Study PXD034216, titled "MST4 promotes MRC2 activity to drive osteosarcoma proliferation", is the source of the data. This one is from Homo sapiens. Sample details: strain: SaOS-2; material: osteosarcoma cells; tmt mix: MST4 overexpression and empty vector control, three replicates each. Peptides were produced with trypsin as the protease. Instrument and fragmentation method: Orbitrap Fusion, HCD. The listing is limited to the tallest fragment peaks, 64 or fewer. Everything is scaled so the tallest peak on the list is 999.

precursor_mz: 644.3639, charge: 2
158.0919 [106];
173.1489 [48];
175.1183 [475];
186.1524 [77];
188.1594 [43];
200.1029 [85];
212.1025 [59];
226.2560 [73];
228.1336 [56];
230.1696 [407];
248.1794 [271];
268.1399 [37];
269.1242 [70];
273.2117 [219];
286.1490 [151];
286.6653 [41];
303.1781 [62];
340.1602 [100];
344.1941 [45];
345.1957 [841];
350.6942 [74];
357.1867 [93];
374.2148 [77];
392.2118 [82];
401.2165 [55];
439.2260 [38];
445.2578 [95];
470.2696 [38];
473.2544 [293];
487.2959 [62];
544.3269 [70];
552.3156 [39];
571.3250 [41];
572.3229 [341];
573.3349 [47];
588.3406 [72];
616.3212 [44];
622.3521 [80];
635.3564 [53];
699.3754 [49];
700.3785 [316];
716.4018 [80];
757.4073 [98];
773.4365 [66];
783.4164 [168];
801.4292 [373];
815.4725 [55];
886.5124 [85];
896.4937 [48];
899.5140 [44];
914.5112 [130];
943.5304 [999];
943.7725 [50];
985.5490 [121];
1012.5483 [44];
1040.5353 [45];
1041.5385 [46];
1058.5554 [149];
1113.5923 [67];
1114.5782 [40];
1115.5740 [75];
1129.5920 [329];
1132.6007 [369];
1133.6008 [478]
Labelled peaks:
ion	m/z
y1 +R	175.1183
y2 +Q	303.1781
y3 +A	374.2148
y4 +I	487.2959
y5 +T	588.3406
y6 +Q	716.4018
y7 +V	815.4725
y8 +A	886.5124
y9 +G	943.5304
b1 +(tmt)-N(deam)	345.1957
b3 +GA	473.2544
b4 +V	572.3229
b5 +Q	700.3785
b6 +T	801.4292
b7 +I	914.5112
b8 +A	985.5490
y1-NH3	158.0919
y2-NH3	286.1490
y3-NH3	357.1867
y4-NH3	470.2696
y5-NH3	571.3250
y6-NH3	699.3754
b6-H2O	783.4164
b7-H2O	896.4937
a3	445.2578
a4	544.3269
a6	773.4365
parent-H2O++	635.3564
AQ internal	200.1029
VQ internal	228.1336
intact tag	230.1696
Top hit: (tmt)-N(deam)GAVQTIAQR
Chance of being right: 99%
Modifications: a TMT 6/10/11-plex tag on the N-terminus and deamidation on N1
Molecular formula: C51[13C]4H95N16[15N]O18
Calculated monoisotopic mass: 1286.7146 Da
Matched intensity: 64%
Backbone bonds with an ion: 9 of 9
From protein: Small ribosomal subunit protein uS5m (MRPS5, P82675)
Residues: 151-160
Measured neutral mass: 1286.713 Da
Residues whose order the peaks leave open: none